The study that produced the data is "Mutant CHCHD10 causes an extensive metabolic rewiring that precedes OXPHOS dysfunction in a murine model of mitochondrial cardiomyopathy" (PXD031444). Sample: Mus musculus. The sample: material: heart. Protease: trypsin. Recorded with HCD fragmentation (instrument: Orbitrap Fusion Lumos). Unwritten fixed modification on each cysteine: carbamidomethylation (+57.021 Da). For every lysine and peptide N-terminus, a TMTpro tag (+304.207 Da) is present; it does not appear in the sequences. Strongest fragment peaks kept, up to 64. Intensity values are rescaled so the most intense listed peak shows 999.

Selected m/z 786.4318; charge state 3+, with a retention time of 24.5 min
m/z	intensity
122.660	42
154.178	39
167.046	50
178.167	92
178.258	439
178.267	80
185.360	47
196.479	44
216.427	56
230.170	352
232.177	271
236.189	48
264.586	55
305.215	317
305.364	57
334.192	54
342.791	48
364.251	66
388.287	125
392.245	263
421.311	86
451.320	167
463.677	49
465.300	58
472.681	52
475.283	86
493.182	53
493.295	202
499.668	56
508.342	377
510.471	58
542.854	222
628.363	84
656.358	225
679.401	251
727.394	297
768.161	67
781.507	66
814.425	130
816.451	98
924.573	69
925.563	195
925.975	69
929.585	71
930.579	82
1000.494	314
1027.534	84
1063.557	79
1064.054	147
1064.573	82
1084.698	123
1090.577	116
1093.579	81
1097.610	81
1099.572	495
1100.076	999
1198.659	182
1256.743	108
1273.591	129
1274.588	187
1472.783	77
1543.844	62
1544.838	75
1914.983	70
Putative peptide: STYASADTGDSGKGK
Probability: 0.99
Lower-ranked matches: nothing close
PTMs: only the fixed ones
Calculated mass: 2356.2692 Da
Intensity explained: 41%
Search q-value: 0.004
Protein match: Myosin-6 (Myh6, Q02566)
Protein positions: 623-637
Order taken from the database: A6-D7, G9-D10, S11-K13
Peak annotations: {"305.215": "whole tag", "364.251": "a1", "392.245": "b1", "451.320": "y1", "465.300": "a2", "475.283": "b2-H2O", "493.295": "b2", "508.342": "y2", "542.854": "y5++", "628.363": "a3", "656.358": "b3", "679.401": "y8++", "727.394": "b4", "814.425": "b5", "1000.494": "b7", "1084.698": "y5", "1256.743": "y7", "1273.591": "b10", "1274.588": "b10 13C", "1543.844": "y10", "1544.838": "y10 13C"}